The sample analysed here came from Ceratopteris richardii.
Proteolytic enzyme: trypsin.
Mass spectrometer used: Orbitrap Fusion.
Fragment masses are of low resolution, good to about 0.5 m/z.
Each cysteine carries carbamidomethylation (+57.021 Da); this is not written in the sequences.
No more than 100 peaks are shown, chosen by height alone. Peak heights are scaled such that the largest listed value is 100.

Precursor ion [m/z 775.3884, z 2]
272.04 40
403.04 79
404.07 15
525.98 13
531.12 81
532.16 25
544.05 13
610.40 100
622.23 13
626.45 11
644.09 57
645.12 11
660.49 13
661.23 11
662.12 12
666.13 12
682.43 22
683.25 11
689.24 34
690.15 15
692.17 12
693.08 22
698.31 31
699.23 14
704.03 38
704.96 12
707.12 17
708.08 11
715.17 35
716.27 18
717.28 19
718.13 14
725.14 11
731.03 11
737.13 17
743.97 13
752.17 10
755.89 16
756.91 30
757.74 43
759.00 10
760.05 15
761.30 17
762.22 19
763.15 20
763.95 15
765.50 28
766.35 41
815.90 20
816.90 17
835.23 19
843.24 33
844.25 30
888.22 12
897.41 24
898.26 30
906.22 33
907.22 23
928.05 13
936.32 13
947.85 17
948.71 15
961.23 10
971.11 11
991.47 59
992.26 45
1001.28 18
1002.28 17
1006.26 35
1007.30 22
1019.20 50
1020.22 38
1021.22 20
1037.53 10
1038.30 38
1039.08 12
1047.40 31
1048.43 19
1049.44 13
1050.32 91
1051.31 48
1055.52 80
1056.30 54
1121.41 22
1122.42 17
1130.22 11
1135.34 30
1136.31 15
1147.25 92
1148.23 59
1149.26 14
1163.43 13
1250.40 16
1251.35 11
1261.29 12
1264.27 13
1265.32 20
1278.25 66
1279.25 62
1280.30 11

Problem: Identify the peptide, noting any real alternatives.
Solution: TALEEYQALQMPR (99%)

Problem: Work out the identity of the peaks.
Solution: y2 272.04, y3 403.04, y3 iso1 404.07, b5-18 525.98, y4 531.12, y4 iso1 532.16, b5 544.05, y5 644.09, y5 iso1 645.12, y11(2+) 689.24, b6 707.12, y6 715.17, y6 iso1 716.27, p-18(2+) 766.35, b7 835.23, y7 843.24, b8-18 888.22, b8 906.22, b8 iso1 907.22, b9-18 1001.28, y8 1006.26, y8 iso1 1007.30, b9 1019.20, b9 iso1 1020.22, b10-17 1130.22, y9 1135.34, y9 iso1 1136.31, b10 1147.25, b10 iso1 1148.23, b11-17 1261.29, y10 1264.27, b11 1278.25, b11 iso1 1279.25

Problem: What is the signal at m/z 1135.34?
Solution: Identity of m/z 1135.34: y9 - the last 9 residues (EYQALQMPR), charge 1+.

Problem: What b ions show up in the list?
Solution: b5, b6, b7, b8, b9, b10 and b11.

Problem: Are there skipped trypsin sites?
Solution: No missed sites.

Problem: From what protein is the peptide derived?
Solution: FAD-binding domain-containing protein (KP509_31G037200, A0A8T2QXV4), residues 351 to 363.